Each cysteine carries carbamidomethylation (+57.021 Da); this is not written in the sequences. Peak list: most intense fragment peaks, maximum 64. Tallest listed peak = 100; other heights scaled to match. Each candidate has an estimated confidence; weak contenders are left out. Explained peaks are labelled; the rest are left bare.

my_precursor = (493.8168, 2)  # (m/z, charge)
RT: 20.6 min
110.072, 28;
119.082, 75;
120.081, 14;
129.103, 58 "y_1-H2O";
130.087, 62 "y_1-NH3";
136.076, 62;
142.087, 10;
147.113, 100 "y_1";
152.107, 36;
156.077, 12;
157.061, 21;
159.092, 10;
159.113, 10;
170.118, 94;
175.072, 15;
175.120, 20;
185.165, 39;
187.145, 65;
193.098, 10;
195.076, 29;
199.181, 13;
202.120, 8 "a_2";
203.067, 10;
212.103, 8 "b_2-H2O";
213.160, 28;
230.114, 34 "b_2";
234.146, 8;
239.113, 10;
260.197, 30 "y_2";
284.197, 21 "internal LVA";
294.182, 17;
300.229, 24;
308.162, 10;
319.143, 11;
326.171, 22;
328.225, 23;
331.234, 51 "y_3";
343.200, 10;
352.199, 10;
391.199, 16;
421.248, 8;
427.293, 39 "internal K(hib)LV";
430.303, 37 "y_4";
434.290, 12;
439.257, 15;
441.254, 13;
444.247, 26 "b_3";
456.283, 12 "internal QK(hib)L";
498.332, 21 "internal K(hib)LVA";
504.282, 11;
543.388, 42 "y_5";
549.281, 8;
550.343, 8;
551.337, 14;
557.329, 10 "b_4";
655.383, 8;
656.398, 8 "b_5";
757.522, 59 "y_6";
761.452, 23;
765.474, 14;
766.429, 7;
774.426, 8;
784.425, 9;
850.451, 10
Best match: TQK(hib)LVAIK
Conf.: 90%
Other contenders: -
Error: +1.9 ppm
Intensity explained: 40%
Backbone bonds with an ion: 6 of 7
Order not shown by the fragments: T1-Q2

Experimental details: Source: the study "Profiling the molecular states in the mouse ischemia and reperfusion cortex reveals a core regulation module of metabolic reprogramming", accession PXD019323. Organism: Mus musculus. Cleaved with trypsin. Measured on Q Exactive Plus (HCD).